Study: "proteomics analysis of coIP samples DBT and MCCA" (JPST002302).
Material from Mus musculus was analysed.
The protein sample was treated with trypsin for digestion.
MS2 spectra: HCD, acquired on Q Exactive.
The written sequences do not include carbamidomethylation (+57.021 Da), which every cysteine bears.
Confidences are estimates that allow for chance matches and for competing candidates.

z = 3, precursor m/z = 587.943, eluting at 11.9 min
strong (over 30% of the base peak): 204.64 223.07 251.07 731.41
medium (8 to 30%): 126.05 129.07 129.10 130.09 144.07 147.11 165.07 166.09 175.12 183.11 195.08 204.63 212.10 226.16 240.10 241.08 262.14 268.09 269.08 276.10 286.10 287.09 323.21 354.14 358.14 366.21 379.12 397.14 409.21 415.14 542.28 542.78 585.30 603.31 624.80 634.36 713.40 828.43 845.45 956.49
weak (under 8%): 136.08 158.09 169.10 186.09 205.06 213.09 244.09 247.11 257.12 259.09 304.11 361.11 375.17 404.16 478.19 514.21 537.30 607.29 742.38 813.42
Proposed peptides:
1. (+42.01)-EDQVM(+15.99)QQNPPKFDK: more likely than not
Fragment annotation:
y1-H2O+	129.10
y1-NH3+	130.09
a1+	144.07
y1+	147.11
NP internal	212.10
PK internal	226.16
DQ internal	244.09
VM(+15.99) internal	247.11
QQ internal	257.12
a2+	259.09
y2+	262.14
b2-H2O+	269.08
M(+15.99)Q internal	276.10
b2+	287.09
PPK internal	323.21
y6++	366.21
QVM(+15.99) internal	375.17
b3-H2O+	397.14
M(+15.99)QQ internal	404.16
y3+	409.21
b3+	415.14
b4+	514.21
y4+	537.30
y9-H2O++	542.28
y9-NH3++	542.78
PPKFD internal	585.30
y10++	624.80
y5+	634.36
y6-H2O+	713.40
y6+	731.41
y7-NH3+	828.43
y7+	845.45
y8-NH3+	956.49